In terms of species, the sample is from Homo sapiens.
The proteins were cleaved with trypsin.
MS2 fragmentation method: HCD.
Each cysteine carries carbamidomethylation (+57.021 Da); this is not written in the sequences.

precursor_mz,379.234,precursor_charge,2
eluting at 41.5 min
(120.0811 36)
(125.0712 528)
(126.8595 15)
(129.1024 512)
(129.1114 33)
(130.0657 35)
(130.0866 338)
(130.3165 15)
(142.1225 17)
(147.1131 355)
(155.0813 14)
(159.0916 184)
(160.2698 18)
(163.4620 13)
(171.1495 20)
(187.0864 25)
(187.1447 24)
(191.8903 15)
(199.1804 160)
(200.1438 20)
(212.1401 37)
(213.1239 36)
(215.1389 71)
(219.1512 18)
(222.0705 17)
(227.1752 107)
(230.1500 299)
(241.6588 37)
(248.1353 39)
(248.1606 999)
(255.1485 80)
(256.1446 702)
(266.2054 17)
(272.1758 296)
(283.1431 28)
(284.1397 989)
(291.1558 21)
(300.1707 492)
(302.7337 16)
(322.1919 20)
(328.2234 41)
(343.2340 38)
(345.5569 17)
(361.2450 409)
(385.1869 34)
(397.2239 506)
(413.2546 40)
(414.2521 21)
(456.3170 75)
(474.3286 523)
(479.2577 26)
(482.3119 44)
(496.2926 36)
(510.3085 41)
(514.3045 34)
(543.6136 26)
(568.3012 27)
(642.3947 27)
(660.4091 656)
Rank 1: PWLITK
Probability: 0.99
Could also be: -
Modifications: none
Chemical formula: C38H60N8O8
Monoisotopic mass: 756.4534 Da
Share of listed intensity explained: 86%
Fragment annotation:
(120.0811 36) [n/a]
(125.0712 528) [n/a]
(126.8595 15) [n/a]
(129.1024 512) [y1-H2O]
(129.1114 33) [n/a]
(130.0657 35) [n/a]
(130.0866 338) [y1-NH3]
(130.3165 15) [n/a]
(142.1225 17) [n/a]
(147.1131 355) [y1]
(155.0813 14) [n/a]
(159.0916 184) [imm. W]
(160.2698 18) [n/a]
(163.4620 13) [n/a]
(171.1495 20) [n/a]
(187.0864 25) [n/a]
(187.1447 24) [int(IT-CO)]
(191.8903 15) [n/a]
(199.1804 160) [int(LI-CO)]
(200.1438 20) [n/a]
(212.1401 37) [n/a]
(213.1239 36) [n/a]
(215.1389 71) [int(IT)]
(219.1512 18) [n/a]
(222.0705 17) [n/a]
(227.1752 107) [int(LI)]
(230.1500 299) [y2-H2O]
(241.6588 37) [n/a]
(248.1353 39) [n/a]
(248.1606 999) [y2]
(255.1485 80) [n/a]
(256.1446 702) [a2]
(266.2054 17) [n/a]
(272.1758 296) [int(WL-CO)]
(283.1431 28) [n/a]
(284.1397 989) [b2]
(291.1558 21) [n/a]
(300.1707 492) [int(WL)]
(302.7337 16) [n/a]
(322.1919 20) [y5-NH3 2+]
(328.2234 41) [int(LIT)]
(343.2340 38) [y3-H2O]
(345.5569 17) [n/a]
(361.2450 409) [y3]
(385.1869 34) [n/a]
(397.2239 506) [b3]
(413.2546 40) [int(WLI)]
(414.2521 21) [n/a]
(456.3170 75) [y4-H2O]
(474.3286 523) [y4]
(479.2577 26) [n/a]
(482.3119 44) [a4]
(496.2926 36) [n/a]
(510.3085 41) [b4]
(514.3045 34) [int(WLIT)]
(543.6136 26) [n/a]
(568.3012 27) [n/a]
(642.3947 27) [y5-H2O]
(660.4091 656) [y5]